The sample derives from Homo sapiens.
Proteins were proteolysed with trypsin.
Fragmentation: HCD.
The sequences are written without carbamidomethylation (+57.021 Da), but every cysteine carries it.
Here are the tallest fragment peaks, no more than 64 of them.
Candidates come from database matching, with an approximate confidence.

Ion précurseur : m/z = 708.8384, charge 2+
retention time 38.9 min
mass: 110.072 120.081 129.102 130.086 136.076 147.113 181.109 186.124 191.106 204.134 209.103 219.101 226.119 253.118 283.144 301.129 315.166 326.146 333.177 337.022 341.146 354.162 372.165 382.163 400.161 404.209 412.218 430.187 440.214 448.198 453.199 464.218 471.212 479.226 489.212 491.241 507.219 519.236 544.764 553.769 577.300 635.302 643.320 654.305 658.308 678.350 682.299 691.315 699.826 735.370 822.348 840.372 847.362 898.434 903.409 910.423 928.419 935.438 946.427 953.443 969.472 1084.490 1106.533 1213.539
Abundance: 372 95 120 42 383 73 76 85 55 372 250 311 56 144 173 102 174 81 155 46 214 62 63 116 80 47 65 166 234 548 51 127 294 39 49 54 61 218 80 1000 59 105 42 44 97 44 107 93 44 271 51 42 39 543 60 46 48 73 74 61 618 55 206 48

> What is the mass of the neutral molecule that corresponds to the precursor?
Result 1415.662 Da; calc: (m/z − 1.00728) × 2.

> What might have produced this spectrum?
FYHAYGTLMEGK - 99%

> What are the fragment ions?
y1 at 147.113, y2 at 204.134, y3 at 333.177, y4 at 464.218, y5 at 577.300, y6 at 678.350, y7 at 735.370, y8 at 898.434, y9 at 969.472, y10 at 1106.533, y10^2 at 553.769, y11^2 at 635.302, b3 at 448.198, b4 at 519.236, b5 at 682.299, b7 at 840.372, b8 at 953.443, b9 at 1084.490, b10 at 1213.539, y1-18 at 129.102, y1-17 at 130.086, y2-18 at 186.124, y3-18 at 315.166, y10-18^2 at 544.764, b3-18 at 430.187, b8-18 at 935.438, a2 at 283.144, a4 at 491.241, a5 at 654.305, precursor-18^2 at 699.826, HA-28 internal at 181.109, HA internal at 209.103, YH internal at 301.129, YHA internal at 372.165, H immonium at 110.072, F immonium at 120.081, Y immonium at 136.076

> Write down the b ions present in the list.
b3, b4, b5, b7, b8, b9 and b10.